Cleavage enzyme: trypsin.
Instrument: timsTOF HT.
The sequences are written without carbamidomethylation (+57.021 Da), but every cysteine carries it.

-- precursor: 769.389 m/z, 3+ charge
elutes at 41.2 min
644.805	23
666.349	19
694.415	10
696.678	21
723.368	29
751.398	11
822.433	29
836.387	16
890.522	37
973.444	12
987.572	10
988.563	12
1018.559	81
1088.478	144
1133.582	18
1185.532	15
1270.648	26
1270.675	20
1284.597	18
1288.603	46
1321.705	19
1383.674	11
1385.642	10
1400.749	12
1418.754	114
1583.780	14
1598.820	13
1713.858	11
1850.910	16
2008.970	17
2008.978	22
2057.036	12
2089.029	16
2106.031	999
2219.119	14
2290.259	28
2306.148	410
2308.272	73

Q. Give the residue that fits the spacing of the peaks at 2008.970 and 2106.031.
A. Gap: 97.061 | Match: proline (P) | Residue mass: 97.053

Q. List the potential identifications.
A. SIPGTHDSGALHDPVVGPSYTAK
Estimated confidence: 99%

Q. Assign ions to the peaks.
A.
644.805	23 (b13^2)
666.349	19 (y6)
694.415	10 (unassigned)
696.678	21 (unassigned)
723.368	29 (y7)
751.398	11 (unassigned)
822.433	29 (y8)
836.387	16 (unassigned)
890.522	37 (unassigned)
973.444	12 (unassigned)
987.572	10 (unassigned)
988.563	12 (unassigned)
1018.559	81 (y10)
1088.478	144 (unassigned)
1133.582	18 (y11)
1185.532	15 (unassigned)
1270.648	26 (y12)
1270.675	20 (unassigned)
1284.597	18 (unassigned)
1288.603	46 (b13)
1321.705	19 (unassigned)
1383.674	11 (unassigned)
1385.642	10 (b14)
1400.749	12 (unassigned)
1418.754	114 (unassigned)
1583.780	14 (b16)
1598.820	13 (y16)
1713.858	11 (y17)
1850.910	16 (y18)
2008.970	17 (y20)
2008.978	22 (unassigned)
2057.036	12 (unassigned)
2089.029	16 (b21)
2106.031	999 (y21)
2219.119	14 (y22)
2290.259	28 (unassigned)
2306.148	410 (parent)
2308.272	73 (unassigned)

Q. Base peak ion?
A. The ion at m/z 2106.031 is y21, corresponding to the last 21 residues (PGTHDSGALHDPVVGPSYTAK), charge 1+.

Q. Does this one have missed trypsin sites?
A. The peptide contains none.

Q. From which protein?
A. 1-phosphatidylinositol phosphodiesterase (D1632_04085, A0A3M7LGE2), residues 65 to 87 (shared; other genes: 1).

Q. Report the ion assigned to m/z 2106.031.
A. The peak at m/z 2106.031 is the ion y21, which here means the last 21 residues (PGTHDSGALHDPVVGPSYTAK), charge 1+.